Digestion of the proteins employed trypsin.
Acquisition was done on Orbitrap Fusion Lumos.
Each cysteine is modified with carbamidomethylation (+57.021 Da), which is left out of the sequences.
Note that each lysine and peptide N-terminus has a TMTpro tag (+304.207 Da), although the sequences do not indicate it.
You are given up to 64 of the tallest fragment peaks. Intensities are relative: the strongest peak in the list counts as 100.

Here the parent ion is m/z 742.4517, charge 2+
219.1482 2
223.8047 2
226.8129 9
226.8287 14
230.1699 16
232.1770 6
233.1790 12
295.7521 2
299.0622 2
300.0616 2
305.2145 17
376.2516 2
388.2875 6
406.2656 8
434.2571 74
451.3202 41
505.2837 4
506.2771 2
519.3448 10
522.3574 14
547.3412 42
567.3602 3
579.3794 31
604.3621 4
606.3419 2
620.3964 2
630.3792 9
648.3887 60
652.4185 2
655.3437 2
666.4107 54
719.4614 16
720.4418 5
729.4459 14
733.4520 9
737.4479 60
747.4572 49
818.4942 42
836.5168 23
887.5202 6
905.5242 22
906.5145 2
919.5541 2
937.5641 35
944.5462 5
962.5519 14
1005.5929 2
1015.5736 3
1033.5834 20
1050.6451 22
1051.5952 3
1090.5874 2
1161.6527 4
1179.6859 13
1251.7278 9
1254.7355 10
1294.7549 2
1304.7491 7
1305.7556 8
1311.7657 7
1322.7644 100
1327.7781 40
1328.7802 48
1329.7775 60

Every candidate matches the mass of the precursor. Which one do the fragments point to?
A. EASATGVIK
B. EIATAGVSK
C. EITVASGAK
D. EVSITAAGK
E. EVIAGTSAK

It's C: EITVASGAK. Matched b and y ions: 4 for A, 6 for B, 16 for C, 7 for D and 6 for E.

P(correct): 0.99
Fragment annotation: 451.3202 is y1, 522.3574 is y2, 579.3794 is y3, 666.4107 is y4, 737.4479 is y5, 836.5168 is y6, 937.5641 is y7, 1050.6451 is y8, 434.2571 is b1, 547.3412 is b2, 648.3887 is b3, 747.4572 is b4, 818.4942 is b5, 905.5242 is b6, 962.5519 is b7, 1033.5834 is b8, 919.5541 is y7-H2O, 630.3792 is b3-H2O, 729.4459 is b4-H2O, 887.5202 is b6-H2O, 944.5462 is b7-H2O, 1015.5736 is b8-H2O, 406.2656 is a1, 519.3448 is a2, 620.3964 is a3, 719.4614 is a4, 1005.5929 is a8, 733.4520 is precursor-H2O^2+, 305.2145 is tag ion